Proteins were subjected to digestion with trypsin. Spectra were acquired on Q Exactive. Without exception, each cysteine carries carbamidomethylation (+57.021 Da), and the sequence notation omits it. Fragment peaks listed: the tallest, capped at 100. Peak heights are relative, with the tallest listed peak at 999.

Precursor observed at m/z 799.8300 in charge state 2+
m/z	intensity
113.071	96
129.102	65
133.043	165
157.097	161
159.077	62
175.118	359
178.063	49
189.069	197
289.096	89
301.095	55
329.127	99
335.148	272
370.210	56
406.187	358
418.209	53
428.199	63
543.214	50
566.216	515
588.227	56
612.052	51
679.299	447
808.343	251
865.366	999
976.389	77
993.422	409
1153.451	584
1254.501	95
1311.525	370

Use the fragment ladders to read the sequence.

The precursor sits at m/z 799.8300 with charge 2+, so the neutral mass is 1597.645 Da.

Stepping through the y ions from the C-terminus, beginning from water plus a proton (19.018):
y1 175.118: +156.100 = R
y2 335.148: +160.030 = C(+57.02)
y3 406.187: +71.039 = A
y4 566.216: +160.029 = C(+57.02)
y5 679.299: +113.083 = L/I
y6 808.343: +129.044 = E
y7 865.366: +57.023 = G
y8 993.422: +128.056 = Q
y9 1153.451: +160.029 = C(+57.02)
y10 1254.501: +101.050 = T
y11 1311.525: +57.024 = G
From the last y ion to the whole peptide (MH+): 287.13 = a gap that may be M + R, or T + W (this step gives no order)

Sequence with mass gaps: (287.13 Da)GTCQGELCACR. Each L may be isoleucine.

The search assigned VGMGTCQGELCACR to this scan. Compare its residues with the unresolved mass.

287.13: VGM, 287.130 by calculation
The whole peptide comes to 1597.647 Da, against 1597.645 measured.

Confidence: 99%
Interpreted peaks: 175.118 = y1; 335.148 = y2; 406.187 = y3; 566.216 = y4; 679.299 = y5; 808.343 = y6; 865.366 = y7; 993.422 = y8; 1153.451 = y9; 1254.501 = y10; 1311.525 = y11; 157.097 = b2; 976.389 = y8-NH3; 428.199 = b5-H2O; 588.227 = b6-H2O; 129.102 = a2; 159.077 = GT internal; 189.069 = GM internal; 289.096 = CQ internal; 133.043 = immonium C(cam)